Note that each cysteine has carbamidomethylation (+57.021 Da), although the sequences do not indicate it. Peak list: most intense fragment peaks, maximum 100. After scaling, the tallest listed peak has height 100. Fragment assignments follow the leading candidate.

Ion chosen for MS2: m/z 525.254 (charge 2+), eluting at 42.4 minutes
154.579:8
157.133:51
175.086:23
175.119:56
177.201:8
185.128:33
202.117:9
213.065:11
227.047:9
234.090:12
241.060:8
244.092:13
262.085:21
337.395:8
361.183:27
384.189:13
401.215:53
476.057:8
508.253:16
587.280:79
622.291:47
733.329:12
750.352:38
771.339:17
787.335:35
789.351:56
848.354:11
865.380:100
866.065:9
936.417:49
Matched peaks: 157.133 is a2, 175.119 is y1, 185.128 is b2, 244.092 is int DQ, 361.183 is y3, 508.253 is y4, 622.291 is y5, 733.329 is y6-NH3, 750.352 is y6, 848.354 is y7-NH3, 865.380 is y7, 936.417 is y8
Match: LADQNFADR (99%)
PTMs: none
Calculated mass: 1048.4938 Da
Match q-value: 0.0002
Protein match: Superoxide dismutase [Fe] (sodB, O67470)
Location: 47-55
Organism: Aquifex aeolicus
Order not fixed by the main ion series: A7-D8

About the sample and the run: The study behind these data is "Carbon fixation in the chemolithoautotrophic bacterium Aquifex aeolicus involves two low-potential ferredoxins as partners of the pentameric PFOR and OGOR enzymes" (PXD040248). Biological source: Aquifex aeolicus. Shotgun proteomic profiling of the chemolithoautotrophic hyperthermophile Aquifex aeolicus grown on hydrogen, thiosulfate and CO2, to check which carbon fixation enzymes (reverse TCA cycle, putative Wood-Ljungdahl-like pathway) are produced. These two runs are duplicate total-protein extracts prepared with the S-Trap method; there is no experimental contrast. The sample: strain: VF5; material: cells; medium: SME mineral medium with H2/CO2 and thiosulfate; time: late exponential phase; extract: soluble fraction. Cleaved with trypsin. MS instrument: Q Exactive | fragmentation: HCD.